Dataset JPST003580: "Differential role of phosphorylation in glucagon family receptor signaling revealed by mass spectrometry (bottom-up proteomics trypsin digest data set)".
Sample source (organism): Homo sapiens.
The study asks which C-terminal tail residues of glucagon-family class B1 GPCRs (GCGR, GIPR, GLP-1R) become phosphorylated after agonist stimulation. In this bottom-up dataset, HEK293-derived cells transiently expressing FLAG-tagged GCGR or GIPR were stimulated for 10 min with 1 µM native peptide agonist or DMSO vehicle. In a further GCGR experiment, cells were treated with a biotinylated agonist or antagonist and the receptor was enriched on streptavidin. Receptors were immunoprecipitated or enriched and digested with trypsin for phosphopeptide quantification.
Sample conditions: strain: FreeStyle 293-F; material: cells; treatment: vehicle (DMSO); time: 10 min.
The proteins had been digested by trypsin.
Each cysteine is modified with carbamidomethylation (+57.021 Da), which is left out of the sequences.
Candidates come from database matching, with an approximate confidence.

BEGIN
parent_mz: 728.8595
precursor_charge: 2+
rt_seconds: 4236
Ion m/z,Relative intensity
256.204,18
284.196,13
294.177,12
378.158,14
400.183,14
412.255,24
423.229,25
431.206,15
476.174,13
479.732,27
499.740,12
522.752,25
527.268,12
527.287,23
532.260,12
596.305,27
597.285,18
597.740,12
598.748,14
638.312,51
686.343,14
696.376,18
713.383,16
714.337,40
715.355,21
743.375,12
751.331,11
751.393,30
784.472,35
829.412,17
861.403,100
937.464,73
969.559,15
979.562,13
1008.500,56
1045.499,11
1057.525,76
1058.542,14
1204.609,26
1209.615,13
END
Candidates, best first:
1. HCLGVFFPVFAY (prob. 99%)
Modifications: only the fixed ones
Calculated monoisotopic mass: 1455.7009 Da
Error: +2.4 ppm
Matched intensity: 38%
Source protein: Condensin complex subunit 3 (NCAPG, Q9BPX3)
Location: 750-761
Specificity: one end was not made by the enzyme
Matched peaks:
  861.403 b7
  1057.525 b9
  638.312 b11²⁺
  714.337 b6
  596.305 y5
  479.732 b8²⁺
  431.206 b7²⁺
  686.343 a6
  400.183 y3
  743.375 y6